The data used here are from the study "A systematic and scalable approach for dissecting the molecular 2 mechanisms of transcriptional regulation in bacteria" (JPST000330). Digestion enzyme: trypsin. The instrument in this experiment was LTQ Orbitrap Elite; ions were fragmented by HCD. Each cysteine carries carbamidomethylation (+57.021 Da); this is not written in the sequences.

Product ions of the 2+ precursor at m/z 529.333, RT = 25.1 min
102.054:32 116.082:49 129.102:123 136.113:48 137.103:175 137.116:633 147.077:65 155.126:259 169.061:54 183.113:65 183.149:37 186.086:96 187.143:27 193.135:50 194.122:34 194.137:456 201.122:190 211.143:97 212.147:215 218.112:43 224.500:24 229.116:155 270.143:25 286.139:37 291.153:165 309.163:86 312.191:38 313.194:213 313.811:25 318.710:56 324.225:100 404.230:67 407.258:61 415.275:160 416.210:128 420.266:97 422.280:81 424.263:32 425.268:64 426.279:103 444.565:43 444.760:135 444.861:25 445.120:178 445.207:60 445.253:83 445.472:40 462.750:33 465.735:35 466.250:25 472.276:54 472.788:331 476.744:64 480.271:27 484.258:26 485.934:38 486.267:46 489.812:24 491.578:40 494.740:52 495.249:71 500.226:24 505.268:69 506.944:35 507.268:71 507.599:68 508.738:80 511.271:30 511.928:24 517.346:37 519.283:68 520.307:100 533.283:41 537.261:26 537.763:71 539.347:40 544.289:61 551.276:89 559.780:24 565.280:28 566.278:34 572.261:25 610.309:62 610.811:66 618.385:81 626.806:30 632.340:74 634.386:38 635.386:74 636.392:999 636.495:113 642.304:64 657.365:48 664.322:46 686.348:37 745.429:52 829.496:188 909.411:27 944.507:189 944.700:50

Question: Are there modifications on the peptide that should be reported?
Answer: Reportable modification: yes; a heavy SILAC label on K4 and a heavy SILAC label on K10.

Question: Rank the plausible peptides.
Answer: LDGK[Label:13C(6)15N(2)]PLLTGK[Label:13C(6)15N(2)]
Confidence in the match: very high

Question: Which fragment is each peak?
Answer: y1 at 155.13 | y2 at 212.15 | y3 at 313.19 | y4 at 426.28 | y6^2 at 318.71 | y8^2 at 415.28 | y9^2 at 472.79 | b2 at 229.12 | b3 at 286.14 | y1-H2O at 137.12 | y2-H2O at 194.14 | b4-H2O at 404.23 | b8-NH3 at 829.50 | a2 at 201.12 | int DGK[Label:13C(6)15N(2)] at 309.16 | int PLL at 324.23 | int PLLT at 425.27